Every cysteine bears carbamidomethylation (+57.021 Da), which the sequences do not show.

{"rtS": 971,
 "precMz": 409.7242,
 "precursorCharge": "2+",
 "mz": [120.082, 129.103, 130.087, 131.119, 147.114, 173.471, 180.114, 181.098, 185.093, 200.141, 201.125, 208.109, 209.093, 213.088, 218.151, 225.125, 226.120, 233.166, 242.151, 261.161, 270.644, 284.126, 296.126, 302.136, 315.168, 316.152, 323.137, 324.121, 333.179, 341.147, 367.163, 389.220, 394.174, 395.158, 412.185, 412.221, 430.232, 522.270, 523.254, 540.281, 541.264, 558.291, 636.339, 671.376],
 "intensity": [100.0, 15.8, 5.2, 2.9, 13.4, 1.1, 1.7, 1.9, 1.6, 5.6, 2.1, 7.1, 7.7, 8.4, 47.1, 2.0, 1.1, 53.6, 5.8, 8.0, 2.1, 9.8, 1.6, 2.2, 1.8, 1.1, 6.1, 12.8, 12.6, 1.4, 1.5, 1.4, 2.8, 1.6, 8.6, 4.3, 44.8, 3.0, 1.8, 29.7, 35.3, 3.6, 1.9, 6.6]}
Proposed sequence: FLQPDAK
Estimated confidence: 99%
Runners-up: -
Mods: none
Formula: C38H59N9O11
Monoisotopic mass: 817.4334 Da
Error: +0.5 ppm
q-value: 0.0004
Fragment assignments: imm F 120.082; y1-H2O 129.103; y1-NH3 130.087; y1 147.114; int. PD-CO 185.093; y2-H2O 200.141; y2-NH3 201.125; int. PD 213.088; y2 218.151; int. QP 226.120; a2 233.166; int. LQ 242.151; b2 261.161; y5-H2O++ 270.644; int. PDA 284.126; y3-H2O 315.168; y3-NH3 316.152; y3 333.179; int. QPD 341.147; b3 389.220; int. QPDA 412.185; y4-H2O 412.221; y4 430.232; y5-H2O 540.281; y5-NH3 541.264; y5 558.291; y6 671.376

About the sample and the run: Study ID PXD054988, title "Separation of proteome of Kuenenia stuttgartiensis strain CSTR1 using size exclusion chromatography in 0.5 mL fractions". Derived from Candidatus Kuenenia stuttgartensis. Proteins were proteolysed with trypsin. Spectra were recorded on Orbitrap Fusion using HCD fragmentation.